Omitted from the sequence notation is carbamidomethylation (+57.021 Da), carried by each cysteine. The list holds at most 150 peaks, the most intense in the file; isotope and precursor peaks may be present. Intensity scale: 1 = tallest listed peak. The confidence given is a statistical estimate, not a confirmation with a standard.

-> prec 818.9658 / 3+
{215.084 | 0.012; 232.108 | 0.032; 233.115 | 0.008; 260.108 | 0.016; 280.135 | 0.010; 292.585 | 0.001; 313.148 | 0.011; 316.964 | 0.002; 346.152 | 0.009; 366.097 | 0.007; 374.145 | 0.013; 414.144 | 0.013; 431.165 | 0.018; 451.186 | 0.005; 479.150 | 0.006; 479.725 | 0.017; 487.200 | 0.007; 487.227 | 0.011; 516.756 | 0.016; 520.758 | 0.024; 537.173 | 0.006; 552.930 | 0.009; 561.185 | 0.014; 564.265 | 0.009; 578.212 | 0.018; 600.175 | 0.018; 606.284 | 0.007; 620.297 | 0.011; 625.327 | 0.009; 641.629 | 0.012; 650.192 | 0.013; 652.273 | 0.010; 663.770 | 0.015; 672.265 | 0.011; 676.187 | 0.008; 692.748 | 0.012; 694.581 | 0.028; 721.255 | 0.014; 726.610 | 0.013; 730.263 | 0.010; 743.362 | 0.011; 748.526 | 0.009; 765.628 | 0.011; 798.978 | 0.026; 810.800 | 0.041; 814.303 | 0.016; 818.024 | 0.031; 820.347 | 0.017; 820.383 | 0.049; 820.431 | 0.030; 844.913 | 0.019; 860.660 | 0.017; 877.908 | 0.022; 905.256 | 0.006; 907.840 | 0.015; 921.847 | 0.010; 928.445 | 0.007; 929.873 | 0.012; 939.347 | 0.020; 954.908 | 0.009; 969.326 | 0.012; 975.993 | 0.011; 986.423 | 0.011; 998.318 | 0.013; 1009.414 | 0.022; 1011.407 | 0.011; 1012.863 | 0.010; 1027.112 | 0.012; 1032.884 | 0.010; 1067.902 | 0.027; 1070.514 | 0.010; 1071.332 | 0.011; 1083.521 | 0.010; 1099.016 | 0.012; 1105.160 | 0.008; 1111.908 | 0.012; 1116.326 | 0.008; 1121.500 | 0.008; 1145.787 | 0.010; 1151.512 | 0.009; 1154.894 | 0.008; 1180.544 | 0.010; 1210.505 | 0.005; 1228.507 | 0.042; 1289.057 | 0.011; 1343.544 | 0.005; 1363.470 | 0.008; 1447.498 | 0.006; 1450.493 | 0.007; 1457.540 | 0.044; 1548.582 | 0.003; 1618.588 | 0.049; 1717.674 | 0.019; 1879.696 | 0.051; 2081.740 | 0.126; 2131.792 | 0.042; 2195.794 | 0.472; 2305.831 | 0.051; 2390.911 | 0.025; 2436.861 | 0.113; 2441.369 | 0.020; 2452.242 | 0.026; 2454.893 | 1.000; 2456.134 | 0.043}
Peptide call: CVNGM(+15.99)CVCDDGYTGEDCRDR
Probability: 0.90
Other candidates: none close
Modified residues: oxidation on M5 | Elemental formula: C91H143N31O39S5 | Calculated mass: 2453.8763 Da | Precursor error: -0.3 ppm | Share of listed intensity explained: 60% | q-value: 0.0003 | Protein match: Tenascin (TNC, P24821) | Residues: 480-499 | Organism: Homo sapiens | Neutral mass: 2453.876 Da | Stretches of unproven order: C8-D9, G11-Y12, T13-D16, C17-R20
Explained peaks:
| m/z | ion |
|---|---|
| 232.108 | a2 |
| 260.108 | b2 |
| 346.152 | a3 |
| 374.145 | b3 |
| 414.144 | b4-NH3 |
| 431.165 | b4 |
| 451.186 | YTGE internal |
| 561.185 | b5-NH3 |
| 578.212 | b5 |
| 606.284 | y4 |
| 672.265 | y11^2 |
| 721.255 | y12-NH3^2 |
| 765.628 | y19^3 |
| 939.347 | y15^2 |
| 1012.863 | y16^2 |
| 1210.505 | y10-H2O |
| 1228.507 | y10 |
| 1343.544 | y11 |
| 1447.498 | b12 |
| 1618.588 | y13 |
| 1717.674 | y14 |
| 2081.740 | y17 |
| 2131.792 | y18-CH4SO |
| 2195.794 | y18 |
| 2454.893 | prec |

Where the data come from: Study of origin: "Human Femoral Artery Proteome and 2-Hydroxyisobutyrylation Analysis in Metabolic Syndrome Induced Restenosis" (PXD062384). The biological material was derived from Homo sapiens. Proteins were proteolysed with trypsin. Analysis was carried out on timsTOF Pro. These are deconvoluted peaks, so an ion of higher charge, the precursor included, can appear at its 1+ m/z.